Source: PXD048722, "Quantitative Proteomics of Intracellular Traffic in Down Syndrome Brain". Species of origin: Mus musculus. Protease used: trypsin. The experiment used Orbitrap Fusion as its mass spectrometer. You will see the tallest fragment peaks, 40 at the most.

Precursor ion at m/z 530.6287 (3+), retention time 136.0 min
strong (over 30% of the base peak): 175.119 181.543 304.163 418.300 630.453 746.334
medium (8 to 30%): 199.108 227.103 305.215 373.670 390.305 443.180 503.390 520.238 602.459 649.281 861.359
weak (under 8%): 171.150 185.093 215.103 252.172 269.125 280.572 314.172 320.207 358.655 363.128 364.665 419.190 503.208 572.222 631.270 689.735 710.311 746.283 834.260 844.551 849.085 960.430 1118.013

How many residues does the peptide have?
11 amino acid residues.

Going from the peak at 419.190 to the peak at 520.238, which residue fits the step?
Taking the difference yields 101.048, in agreement with threonine (T), residue mass 101.048.

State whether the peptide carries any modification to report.
Yes, modified as follows: a TMTpro tag on the N-terminus.

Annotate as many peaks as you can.
y1 175.12, y2 304.16, y3 419.19, y4 520.24, y5 649.28, y6 746.33, y6++ 373.67, y7 861.36, y8 960.43, b1 418.30, b3 630.45, b5 844.55, y4-NH3 503.21, y5-H2O 631.27, y6-H2O++ 364.67, a1 390.31, a2 503.39, a3 602.46, int. PE-CO 199.11, int. VD 215.10, int. PE 227.10, int. VVD 314.17, int. DPET 443.18, int. PETDE 572.22, cleaved tag 305.22

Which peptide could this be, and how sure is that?
1) [TMTpro]-LLVVDPETDER (confidence 99%)

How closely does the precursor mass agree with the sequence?
The deviation from the calculated m/z of 530.6284 is +0.6 ppm.

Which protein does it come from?
Na(+)/H(+) exchange regulatory cofactor NHE-RF1 (Nherf1, P70441), residues 88 to 98; the same sequence is also encoded elsewhere (other genes: 1).

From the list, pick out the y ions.
y1, y2, y3, y4, y5, y6, y7 and y8.